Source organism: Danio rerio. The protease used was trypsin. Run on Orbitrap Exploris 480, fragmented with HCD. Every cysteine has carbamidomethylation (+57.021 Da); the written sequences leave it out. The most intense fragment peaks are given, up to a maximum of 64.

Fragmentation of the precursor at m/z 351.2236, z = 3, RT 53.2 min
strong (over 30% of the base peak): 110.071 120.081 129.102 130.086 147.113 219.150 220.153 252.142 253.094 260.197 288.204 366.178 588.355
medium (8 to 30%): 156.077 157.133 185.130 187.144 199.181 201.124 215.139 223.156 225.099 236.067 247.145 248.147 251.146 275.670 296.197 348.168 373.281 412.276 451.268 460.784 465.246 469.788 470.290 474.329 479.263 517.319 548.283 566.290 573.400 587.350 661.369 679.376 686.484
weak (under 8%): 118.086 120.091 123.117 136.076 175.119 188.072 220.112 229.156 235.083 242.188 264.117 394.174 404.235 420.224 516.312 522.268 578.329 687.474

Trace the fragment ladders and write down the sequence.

The precursor ion at m/z 351.2236 carries charge 3+, so its neutral mass is 1050.649 Da.

Series: y; read from: C-terminus; start: water plus a proton (19.018):
y1 147.113: +128.095 = K
y2 260.197: +113.084 = L/I
y3 373.281: +113.084 = L/I
y4 474.329: +101.048 = T
y5 573.400: +99.071 = V
y6 686.484: +113.084 = L/I
From the end of the y ladder to the whole peptide (MH+): 365.17 = residues not identified by this step

Here is the b series, read from the N-terminus and starting from a proton (1.007):
b? 366.178: +365.171 = residues not identified by this step
b? 479.263: +113.085 = L/I
b? 578.329: +99.066 = V
b? 679.376: +101.047 = T
Final b -> MH+ less water: 354.27 = residues not identified by this step

Putting the steps together: (365.171 Da)LVTLLK. This is not a full sequence. Read L as L or I.

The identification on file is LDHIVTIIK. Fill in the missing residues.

LDH accounts for the 365.171 gap (calc. 365.170).
Its calculated mass is 1050.644 Da, and the precursor gives 1050.649.

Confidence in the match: 0.99
Fragment ions:
  366.178 b3+
  147.113 y1+
  253.094 int. DH
  260.197 y2+
  129.102 y1-H2O+
  130.086 y1-NH3+
  110.071 H immonium
  187.144 y3++
  474.329 y4+
  215.139 int. TI
  661.369 b6-H2O+
  479.263 b4+
  573.400 y5+
  686.484 y6+
  201.124 a2+
  348.168 b3-H2O+
  679.376 b6+
  451.268 a4+
  373.281 y3+
  465.246 int. DHIV
  225.099 int. DH-CO
  470.290 y8++ isotope
  469.788 y8++
  412.276 y7++
  460.784 y8-H2O++
  578.329 b5+
  242.188 y2-H2O+
  229.156 y4-NH3++